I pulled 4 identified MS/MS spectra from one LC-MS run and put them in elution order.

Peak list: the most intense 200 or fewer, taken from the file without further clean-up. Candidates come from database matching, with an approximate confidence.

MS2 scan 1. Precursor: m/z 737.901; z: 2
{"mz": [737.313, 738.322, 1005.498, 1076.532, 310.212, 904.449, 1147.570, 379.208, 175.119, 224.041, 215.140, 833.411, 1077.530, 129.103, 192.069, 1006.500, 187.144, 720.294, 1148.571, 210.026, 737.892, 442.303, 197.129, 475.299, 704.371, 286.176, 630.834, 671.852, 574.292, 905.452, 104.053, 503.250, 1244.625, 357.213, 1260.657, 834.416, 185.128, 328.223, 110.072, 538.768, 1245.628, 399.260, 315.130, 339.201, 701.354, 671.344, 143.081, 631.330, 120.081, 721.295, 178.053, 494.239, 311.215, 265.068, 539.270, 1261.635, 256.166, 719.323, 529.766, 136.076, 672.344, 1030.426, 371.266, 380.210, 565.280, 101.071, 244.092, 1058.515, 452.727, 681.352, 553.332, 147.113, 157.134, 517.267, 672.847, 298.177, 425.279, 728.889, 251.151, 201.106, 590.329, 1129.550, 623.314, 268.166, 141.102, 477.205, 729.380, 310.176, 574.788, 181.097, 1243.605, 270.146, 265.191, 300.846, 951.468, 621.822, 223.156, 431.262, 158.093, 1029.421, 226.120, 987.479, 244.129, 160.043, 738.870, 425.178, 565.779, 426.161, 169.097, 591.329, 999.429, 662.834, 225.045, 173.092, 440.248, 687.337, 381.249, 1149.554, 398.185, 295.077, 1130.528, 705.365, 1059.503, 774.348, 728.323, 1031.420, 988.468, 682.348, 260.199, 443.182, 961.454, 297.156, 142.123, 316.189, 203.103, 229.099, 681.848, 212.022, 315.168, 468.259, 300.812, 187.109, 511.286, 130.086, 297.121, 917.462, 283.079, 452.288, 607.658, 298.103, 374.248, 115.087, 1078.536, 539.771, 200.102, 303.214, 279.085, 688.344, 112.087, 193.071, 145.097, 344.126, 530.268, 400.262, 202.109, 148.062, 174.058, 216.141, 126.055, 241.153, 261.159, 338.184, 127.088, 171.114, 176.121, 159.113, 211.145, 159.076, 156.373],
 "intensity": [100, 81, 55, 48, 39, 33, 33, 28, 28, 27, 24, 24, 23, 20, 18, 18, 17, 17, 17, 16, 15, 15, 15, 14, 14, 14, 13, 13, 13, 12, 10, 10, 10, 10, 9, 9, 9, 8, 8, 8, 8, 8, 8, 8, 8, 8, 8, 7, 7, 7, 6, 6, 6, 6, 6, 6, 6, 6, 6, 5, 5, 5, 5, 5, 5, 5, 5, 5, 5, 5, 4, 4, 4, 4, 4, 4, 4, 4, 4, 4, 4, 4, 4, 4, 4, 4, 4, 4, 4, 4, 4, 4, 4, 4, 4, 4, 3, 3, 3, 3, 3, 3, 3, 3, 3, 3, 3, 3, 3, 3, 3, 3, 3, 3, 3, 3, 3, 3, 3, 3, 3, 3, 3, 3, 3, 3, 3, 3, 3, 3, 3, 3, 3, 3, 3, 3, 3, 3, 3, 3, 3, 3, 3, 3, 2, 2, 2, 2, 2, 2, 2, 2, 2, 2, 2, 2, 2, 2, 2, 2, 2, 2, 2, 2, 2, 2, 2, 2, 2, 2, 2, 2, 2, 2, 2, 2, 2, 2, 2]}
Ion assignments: 112.087 immonium R-NH3, 115.087 int(AA-CO), 143.081 int(AA), 145.097 int(AT-CO), 157.134 int(LA-CO), 158.093 y1-NH3, 173.092 int(AT), 175.119 y1, 176.121 y1 13C, 185.128 int(LA), 187.144 a2, 197.129 b2-H2O, 215.140 b2, 216.141 b2 13C, 226.120 int(AAT-H2O), 244.092 int(EN), 244.129 int(AAT), 256.166 int(LAA), 268.166 int(TLA-H2O), 286.176 int(TLA), 297.121 int(AEN-H2O), 303.214 y2, 310.212 b3-H2O, 311.215 b3-H2O 13C, 315.130 int(AEN), 315.168 int(AATA), 328.223 b3, 357.213 int(TLAA), 371.266 a4, 374.248 y3, 381.249 b4-H2O, 399.260 b4, 400.262 b4 13C, 452.288 b5-H2O, 452.727 y8^2, 475.299 y4, 503.250 y9^2, 529.766 y10-H2O^2, 530.268 y10-H2O^2 13C, 538.768 y10^2, 539.270 y10^2 13C, 539.771 y10^2 13C2, 553.332 b6-H2O, 565.280 y11-H2O^2, 565.779 y11-H2O^2 13C, 574.292 y11^2, 590.329 y5, 621.822 y12-H2O^2, 630.834 y12^2, 681.352 y13^2, 681.848 y13^2 13C, 682.348 y13^2 13C2, 687.337 y6-NH3, 688.344 y6-NH3 13C, 704.371 y6, 728.889 prec-H2O^2, 729.380 prec-NH3^2, 737.892 prec^2, 833.411 y7, 834.416 y7 13C, 904.449 y8, 905.452 y8 13C, 987.479 y9-H2O, 988.468 y9-NH3, 1005.498 y9, 1006.500 y9 13C, 1058.515 y10-H2O, 1059.503 y10-NH3, 1076.532 y10, 1077.530 y10 13C, 1078.536 y10 13C2, 1129.550 y11-H2O, 1147.570 y11, 1148.571 y11 13C, 1260.657 y12
Likeliest peptide: LTLAATAENDTAKR (confidence 90%)
Mods: none | Intensity explained: 51% | Bond coverage: 13 of 13 | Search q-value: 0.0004

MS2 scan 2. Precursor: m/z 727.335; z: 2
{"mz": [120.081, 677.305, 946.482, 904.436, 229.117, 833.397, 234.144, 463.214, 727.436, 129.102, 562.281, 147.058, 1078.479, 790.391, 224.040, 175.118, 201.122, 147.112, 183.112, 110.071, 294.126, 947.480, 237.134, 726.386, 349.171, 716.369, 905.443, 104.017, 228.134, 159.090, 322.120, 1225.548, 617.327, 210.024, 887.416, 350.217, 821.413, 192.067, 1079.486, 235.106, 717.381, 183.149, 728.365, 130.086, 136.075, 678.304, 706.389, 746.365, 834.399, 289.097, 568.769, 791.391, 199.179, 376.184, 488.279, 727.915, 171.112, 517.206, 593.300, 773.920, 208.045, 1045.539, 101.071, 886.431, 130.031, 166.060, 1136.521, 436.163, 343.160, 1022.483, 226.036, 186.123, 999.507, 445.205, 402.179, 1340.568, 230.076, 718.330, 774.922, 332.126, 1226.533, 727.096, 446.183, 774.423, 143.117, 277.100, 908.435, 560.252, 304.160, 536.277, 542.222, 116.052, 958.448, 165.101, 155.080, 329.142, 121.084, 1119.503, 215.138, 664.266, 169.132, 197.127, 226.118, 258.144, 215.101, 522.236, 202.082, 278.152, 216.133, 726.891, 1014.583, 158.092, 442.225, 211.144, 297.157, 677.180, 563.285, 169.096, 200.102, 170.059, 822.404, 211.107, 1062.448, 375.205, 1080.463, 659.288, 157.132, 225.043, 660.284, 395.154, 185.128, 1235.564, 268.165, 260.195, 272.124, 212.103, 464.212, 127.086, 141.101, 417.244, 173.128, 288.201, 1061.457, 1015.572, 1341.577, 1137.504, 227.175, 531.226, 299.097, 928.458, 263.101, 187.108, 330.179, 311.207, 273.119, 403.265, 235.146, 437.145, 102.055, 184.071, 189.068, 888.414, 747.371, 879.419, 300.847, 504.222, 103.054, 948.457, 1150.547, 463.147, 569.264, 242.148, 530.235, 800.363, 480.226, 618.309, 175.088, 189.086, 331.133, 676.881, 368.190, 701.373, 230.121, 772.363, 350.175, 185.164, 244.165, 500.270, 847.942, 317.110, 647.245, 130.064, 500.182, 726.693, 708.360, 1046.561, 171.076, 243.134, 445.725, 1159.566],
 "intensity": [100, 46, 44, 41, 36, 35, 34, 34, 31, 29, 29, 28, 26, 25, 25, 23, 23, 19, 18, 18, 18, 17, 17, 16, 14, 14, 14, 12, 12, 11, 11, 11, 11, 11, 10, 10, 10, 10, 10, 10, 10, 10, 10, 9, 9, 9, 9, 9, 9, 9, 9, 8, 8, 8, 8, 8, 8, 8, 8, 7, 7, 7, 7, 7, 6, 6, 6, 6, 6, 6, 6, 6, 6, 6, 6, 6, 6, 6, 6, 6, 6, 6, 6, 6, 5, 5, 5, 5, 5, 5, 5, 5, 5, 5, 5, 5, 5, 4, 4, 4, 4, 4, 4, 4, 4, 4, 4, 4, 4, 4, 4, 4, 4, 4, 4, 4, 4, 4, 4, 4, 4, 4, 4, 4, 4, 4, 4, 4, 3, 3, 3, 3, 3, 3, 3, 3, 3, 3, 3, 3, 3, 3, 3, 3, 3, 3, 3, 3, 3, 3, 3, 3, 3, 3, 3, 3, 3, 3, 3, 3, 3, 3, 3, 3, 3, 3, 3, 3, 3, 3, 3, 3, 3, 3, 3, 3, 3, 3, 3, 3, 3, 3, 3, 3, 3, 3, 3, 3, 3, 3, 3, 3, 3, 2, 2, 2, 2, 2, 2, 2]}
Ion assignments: 120.081 immonium F, 121.084 immonium F 13C, 129.102 y1-H2O, 130.086 y1-NH3, 147.112 y1, 187.108 int(DV-CO), 201.122 a2, 202.082 int(ND-CO), 211.107 b2-H2O, 215.101 int(DV), 216.133 y2-H2O, 228.134 int(NL), 229.117 b2, 230.076 int(ND), 230.121 b2 13C, 234.144 y2, 235.106 int(DF-CO), 235.146 y2 13C, 263.101 int(DF), 289.097 int(C[+71.0371]N), 294.126 int(FC[+71.0371]-CO), 299.097 int(NDS-H2O), 317.110 int(NDS), 322.120 int(FC[+71.0371]), 329.142 int(DVN), 343.160 int(NLD), 349.171 y3, 350.175 y3 13C, 376.184 b3, 402.179 int(C[+71.0371]NL), 436.163 int(FC[+71.0371]N), 437.145 int(DFC[+71.0371]), 442.225 int(NLDV), 445.205 y4-H2O, 446.183 y4-NH3, 463.214 y4, 517.206 int(C[+71.0371]NLD), 531.226 y9-NH3^2, 562.281 y5, 563.285 y5 13C, 647.245 b5-NH3, 664.266 b5, 677.305 y6, 678.304 y6 13C, 718.330 prec-H2O^2, 790.391 y7, 791.391 y7 13C, 886.431 y8-H2O, 887.416 y8-NH3, 888.414 y8-NH3 13C, 904.436 y8, 905.443 y8 13C, 1061.457 y9-NH3, 1078.479 y9, 1079.486 y9 13C, 1225.548 y10, 1340.568 y11, 1341.577 y11 13C
Likeliest peptide: LDFC[+71.0371]NLDVNDSK (confidence 90%)
Probable co-eluting peptide: VHLADGLDSNNVLSEEAIER, charge 3, m/z 727.70; its peaks: 175.118 y1, 237.134 b2, 304.160 y2, 350.217 b3, 417.244 y3, 488.279 y4, 536.277 b5, 593.300 b6, 617.327 y5, 706.389 b7, 746.365 y6, 821.413 b8, 833.397 y7, 946.482 y8, 1022.483 b10, 1136.521 b11

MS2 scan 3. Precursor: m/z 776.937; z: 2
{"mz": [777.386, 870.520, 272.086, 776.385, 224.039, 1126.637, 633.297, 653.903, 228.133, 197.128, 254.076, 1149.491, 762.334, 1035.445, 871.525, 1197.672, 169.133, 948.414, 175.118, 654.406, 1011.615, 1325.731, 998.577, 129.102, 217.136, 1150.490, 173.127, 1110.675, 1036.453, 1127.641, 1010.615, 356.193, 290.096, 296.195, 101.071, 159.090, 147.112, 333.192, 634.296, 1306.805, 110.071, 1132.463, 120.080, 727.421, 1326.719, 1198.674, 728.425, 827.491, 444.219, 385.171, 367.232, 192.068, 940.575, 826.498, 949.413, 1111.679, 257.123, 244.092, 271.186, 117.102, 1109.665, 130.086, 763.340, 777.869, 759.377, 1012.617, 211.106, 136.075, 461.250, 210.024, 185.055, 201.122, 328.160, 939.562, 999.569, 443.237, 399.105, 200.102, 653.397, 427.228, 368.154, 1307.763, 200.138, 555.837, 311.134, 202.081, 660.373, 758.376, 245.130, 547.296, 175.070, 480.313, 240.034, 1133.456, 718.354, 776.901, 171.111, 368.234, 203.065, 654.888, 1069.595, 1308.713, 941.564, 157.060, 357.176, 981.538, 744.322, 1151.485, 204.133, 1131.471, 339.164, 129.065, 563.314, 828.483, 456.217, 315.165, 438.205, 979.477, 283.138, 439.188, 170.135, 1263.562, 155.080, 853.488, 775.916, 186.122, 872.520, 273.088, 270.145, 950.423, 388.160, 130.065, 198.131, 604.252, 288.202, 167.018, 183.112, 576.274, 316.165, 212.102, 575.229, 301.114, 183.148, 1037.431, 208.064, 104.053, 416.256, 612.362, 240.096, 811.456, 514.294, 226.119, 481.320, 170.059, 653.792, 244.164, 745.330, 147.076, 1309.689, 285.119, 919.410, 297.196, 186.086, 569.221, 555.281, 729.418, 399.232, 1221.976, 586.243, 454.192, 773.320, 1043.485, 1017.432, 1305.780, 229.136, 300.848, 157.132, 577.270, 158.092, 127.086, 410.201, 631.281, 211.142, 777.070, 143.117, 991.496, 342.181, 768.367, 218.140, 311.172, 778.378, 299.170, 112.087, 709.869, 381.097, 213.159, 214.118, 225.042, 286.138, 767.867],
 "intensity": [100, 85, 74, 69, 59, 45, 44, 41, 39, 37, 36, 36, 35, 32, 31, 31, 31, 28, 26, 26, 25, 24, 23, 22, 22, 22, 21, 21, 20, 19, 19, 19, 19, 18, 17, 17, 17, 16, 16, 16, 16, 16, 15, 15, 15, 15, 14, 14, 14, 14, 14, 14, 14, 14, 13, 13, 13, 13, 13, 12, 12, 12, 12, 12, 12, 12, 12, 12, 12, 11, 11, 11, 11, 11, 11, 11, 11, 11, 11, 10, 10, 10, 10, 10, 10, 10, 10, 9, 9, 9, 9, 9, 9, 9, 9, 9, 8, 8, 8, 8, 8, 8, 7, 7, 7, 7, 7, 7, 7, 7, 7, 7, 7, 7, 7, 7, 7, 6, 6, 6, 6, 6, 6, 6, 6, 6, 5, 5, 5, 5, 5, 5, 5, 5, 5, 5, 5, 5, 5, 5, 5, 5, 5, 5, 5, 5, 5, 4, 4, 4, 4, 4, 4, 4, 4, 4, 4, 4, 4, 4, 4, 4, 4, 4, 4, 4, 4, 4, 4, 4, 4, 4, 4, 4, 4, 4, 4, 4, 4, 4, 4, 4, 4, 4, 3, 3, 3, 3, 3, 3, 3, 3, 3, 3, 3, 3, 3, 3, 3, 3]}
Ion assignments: 101.071 immonium Q, 104.053 immonium M, 112.087 immonium R-NH3, 158.092 y1-NH3, 175.118 y1, 200.102 int(AGA), 200.138 a2, 211.106 b2-NH3, 228.133 b2, 229.136 b2 13C, 257.123 int(QAG), 288.202 y2, 328.160 int(QQA), 339.164 b3-NH3, 356.193 b3, 399.232 y3-NH3, 410.201 b4-NH3, 416.256 y3, 427.228 b4, 547.296 y4, 555.281 b6, 853.488 y7-NH3, 870.520 y7, 871.525 y7 13C, 998.577 y8, 1126.637 y10, 1127.641 y10 13C, 1197.672 y11, 1198.674 y11 13C, 1308.713 y12-NH3, 1325.731 y12
Likeliest peptide: VQQAGAQPLLMQIR (confidence 99%)
Mods: none | Intensity explained: 21% | Bond coverage: 9 of 13 | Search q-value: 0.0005

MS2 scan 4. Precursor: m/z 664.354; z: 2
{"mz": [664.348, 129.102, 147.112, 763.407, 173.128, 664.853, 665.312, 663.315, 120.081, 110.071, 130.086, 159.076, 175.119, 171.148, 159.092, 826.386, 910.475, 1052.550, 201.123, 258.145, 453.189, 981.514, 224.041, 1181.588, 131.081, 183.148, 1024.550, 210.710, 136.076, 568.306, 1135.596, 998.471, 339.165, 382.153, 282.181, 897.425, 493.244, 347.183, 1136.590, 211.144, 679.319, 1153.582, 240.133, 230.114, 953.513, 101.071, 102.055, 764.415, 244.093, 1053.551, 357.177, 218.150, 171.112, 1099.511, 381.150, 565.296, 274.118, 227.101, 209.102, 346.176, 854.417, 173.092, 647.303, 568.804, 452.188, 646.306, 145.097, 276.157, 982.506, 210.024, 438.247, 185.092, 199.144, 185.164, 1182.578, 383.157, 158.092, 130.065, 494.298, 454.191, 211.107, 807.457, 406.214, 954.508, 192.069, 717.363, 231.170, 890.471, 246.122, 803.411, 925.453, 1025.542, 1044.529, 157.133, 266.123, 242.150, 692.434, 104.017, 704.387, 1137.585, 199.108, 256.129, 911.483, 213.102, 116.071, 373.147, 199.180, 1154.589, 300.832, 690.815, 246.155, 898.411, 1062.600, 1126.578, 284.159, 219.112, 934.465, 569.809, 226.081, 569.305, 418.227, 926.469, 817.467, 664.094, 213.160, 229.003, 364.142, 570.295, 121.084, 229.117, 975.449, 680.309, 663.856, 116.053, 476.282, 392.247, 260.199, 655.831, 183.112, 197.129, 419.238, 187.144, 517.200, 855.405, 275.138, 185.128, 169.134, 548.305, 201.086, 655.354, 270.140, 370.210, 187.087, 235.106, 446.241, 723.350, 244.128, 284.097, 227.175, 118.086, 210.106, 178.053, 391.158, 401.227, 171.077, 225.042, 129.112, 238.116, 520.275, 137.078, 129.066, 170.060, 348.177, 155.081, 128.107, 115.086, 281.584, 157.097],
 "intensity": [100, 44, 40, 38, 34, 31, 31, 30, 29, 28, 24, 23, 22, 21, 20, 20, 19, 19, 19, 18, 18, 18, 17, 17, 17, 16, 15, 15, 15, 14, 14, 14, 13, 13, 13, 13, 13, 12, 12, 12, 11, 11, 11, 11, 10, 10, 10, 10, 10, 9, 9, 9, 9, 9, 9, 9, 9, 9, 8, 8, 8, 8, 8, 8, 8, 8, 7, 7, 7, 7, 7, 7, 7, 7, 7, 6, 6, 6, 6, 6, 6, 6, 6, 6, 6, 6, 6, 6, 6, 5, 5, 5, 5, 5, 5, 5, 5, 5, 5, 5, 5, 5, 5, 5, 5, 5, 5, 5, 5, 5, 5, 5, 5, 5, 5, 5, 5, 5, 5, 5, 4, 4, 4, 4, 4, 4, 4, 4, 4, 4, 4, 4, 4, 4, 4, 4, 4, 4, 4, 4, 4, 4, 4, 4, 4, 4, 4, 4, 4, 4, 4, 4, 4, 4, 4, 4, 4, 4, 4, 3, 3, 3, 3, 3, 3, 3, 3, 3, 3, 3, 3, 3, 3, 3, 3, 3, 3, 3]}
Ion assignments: 101.071 immonium Q, 102.055 immonium E, 120.081 immonium F, 121.084 immonium F 13C, 129.102 y1-H2O, 129.112 immonium R, 130.086 y1-NH3, 147.112 y1, 258.145 y2-H2O, 276.157 y2, 418.227 y4, 438.247 b4, 565.296 y5, 655.354 prec-H2O^2, 655.831 prec-NH3^2, 664.348 prec^2, 664.853 prec^2 13C, 763.407 b7, 764.415 b7 13C, 910.475 b8, 911.483 b8 13C, 953.513 a9, 954.508 a9 13C, 981.514 b9, 1024.550 a10, 1052.550 b10, 1053.551 b10 13C, 1181.588 b11
Likeliest peptide: [-17.0265]-QGIRPLDFAAEK (confidence 99%)
Mods: cyclisation to pyroglutamate on the N-terminus | Intensity explained: 31% | Bond coverage: 6 of 11 | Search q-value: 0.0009

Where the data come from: The digest was prepared with trypsin. Instrument for these spectra: Q Exactive HF.